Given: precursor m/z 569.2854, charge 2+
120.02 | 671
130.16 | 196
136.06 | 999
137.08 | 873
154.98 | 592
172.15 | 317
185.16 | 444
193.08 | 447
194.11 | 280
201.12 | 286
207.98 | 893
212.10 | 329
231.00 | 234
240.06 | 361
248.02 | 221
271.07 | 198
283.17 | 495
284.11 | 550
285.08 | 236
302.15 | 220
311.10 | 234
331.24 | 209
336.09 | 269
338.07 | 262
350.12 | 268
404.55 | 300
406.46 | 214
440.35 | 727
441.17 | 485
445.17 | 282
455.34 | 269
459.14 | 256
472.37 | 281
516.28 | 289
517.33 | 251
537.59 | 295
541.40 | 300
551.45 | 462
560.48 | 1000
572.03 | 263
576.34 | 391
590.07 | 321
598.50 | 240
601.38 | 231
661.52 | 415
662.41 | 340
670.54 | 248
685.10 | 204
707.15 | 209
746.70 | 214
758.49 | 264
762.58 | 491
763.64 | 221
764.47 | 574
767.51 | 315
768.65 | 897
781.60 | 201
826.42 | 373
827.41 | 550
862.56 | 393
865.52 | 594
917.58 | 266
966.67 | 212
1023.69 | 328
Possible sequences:
#1 NGTTYEGIFK[Label:13C(6)15N(2)] (99%)
PTMs: a heavy SILAC label on K10; Formula: C45[13C]6H76N10[15N]2O17; Calculated mass: 1136.5593 Da; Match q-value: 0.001; Protein: Ataxin-2-like protein (ATXN2L, Q8WWM7); Residues: 141-150; Order not fixed by the main ion series: G7-I8
Matched peaks: [(120.02, "Imm-F"), (136.06, "Imm-Y"), (154.98, "y1+"), (172.15, "b2+"), (302.15, "y2+"), (455.34, "y4-NH3+"), (472.37, "y4+"), (560.48, "parent-H2O++"), (601.38, "y5+"), (764.47, "y6+"), (865.52, "y7+"), (966.67, "y8+"), (1023.69, "y9+")]

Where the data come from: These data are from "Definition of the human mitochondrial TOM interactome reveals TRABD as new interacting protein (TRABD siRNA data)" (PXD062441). The sample originates from Homo sapiens. Sample conditions: strain: HEK293 Flp-In T-REx; material: whole cell lysate; medium: SILAC DMEM high glucose with 10% dialyzed FBS; time: 72 h after siRNA transfection; silac mix: TRABD siRNA versus non-targeting siRNA. Digestion protease: trypsin. The fragmentation method was HCD, and the measurements were made on Orbitrap Ascend. MS2 resolution: low (0.5 m/z tolerance).